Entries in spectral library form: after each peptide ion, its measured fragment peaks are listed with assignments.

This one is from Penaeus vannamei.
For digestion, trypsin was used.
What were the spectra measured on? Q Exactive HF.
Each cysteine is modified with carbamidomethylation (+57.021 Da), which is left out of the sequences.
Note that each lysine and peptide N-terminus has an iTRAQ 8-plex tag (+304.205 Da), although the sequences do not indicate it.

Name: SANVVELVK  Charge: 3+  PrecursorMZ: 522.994
102.056;184 E immonium
110.072;116
136.076;101
139.087;102
141.094;167
143.101;201
145.099;244
145.110;98
147.110;166
149.117;83
153.108;310
159.104;79
163.111;106
165.102;107
197.165;419
201.182;584
203.184;253
205.191;118
215.140;197
219.193;565
221.195;213
223.201;129
225.160;253
229.118;91
239.102;85
243.134;120
249.123;119
253.080;136
259.700;101
267.134;114
305.209;318
311.674;121
338.698;172
354.204;140
362.228;92
376.245;73
388.283;81
392.240;84 b1+
451.316;1000 y1+
461.299;783
463.281;76 b2+
496.296;73
525.292;307
550.385;362 y2+
562.347;86
563.348;288
577.324;765 b3+
580.373;233
582.846;94
633.371;529
663.472;144 y3+
676.393;562 b4+
688.888;119
693.366;238
697.890;273
736.425;110
754.436;174
764.421;410
775.460;126 b5+
792.509;121 y4+
821.504;129
904.506;298 b6+
961.533;112
1090.568;83
Confidence in the match: near certain, 99%